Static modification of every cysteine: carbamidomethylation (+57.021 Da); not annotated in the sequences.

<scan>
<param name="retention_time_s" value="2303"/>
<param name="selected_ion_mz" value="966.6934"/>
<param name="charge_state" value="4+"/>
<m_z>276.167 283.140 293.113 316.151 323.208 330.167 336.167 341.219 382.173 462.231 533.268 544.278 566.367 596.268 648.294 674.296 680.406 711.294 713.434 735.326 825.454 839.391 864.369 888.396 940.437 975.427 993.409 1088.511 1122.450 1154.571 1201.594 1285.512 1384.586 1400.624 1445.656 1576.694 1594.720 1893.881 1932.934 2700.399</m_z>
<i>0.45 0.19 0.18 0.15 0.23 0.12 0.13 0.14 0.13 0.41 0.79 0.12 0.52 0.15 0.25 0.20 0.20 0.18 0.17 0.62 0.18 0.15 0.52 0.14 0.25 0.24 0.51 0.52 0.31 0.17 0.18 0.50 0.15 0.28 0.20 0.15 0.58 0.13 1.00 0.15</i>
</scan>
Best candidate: VTDVKDDDSLLEDQYSFGNKPIVYEEESDAGETR (99%)
Mods: none
Elemental formula: C165H251N41O66
Theoretical neutral mass: 3862.7545 Da
Precursor error: -2.6 ppm
From protein: Plasmodium RESA N-terminal domain-containing protein (PF3D7_1476300, Q8IK74)
Protein's organism: Plasmodium falciparum
Observed mass: 3862.744 Da
Explained peaks: 276.167: y2, 462.231: y4, 533.268: y5, 648.294: y6, 735.326: y7, 864.369: y8, 993.409: y9, 1122.450: y10, 1285.512: y11, 1384.586: y12, 1594.720: y14, 1893.881: y17, 316.151: b3, 888.396: b8, 975.427: b9, 1088.511: b10, 1201.594: b11, 1445.656: b13, 293.113: internal YE

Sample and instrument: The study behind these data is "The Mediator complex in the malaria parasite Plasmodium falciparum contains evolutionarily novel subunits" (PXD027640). Derived from Plasmodium falciparum 3D7. The proteins were cleaved with trypsin. Instrument of acquisition: Q Exactive.